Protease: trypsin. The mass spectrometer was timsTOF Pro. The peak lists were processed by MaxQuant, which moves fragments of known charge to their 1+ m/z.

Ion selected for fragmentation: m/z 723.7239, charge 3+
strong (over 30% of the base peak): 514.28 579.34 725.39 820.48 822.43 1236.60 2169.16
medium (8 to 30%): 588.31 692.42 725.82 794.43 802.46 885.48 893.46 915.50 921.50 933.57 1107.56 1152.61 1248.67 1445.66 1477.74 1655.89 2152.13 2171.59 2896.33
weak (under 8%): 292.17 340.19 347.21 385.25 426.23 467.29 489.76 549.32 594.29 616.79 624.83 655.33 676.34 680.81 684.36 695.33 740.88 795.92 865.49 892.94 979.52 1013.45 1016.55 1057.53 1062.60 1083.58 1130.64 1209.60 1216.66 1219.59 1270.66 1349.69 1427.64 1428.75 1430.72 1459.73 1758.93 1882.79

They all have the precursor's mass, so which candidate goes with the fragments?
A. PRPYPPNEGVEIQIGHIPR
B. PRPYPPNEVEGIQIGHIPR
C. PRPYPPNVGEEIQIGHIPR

C, peptide PRPYPPNVGEEIQIGHIPR. Matching b and y ions: 16 for A, 14 for B and 19 for C.

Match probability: 0.99
Fragment annotation:
2169.16 parent
820.48 y7
1236.60 b11
579.34 y5
822.43 b7
514.28 b4
692.42 y6
1107.56 b10
933.57 y8
1477.74 b13
794.43 a7
921.50 b8
1655.89 y15
1248.67 y11
1219.59 b11-NH3
1349.69 b12
385.25 y3
467.29 y8 2+
1062.60 y9
594.29 internal PPNVGE
795.92 b14 2+
1459.73 b13-H2O
624.83 y11 2+
489.76 b9 2+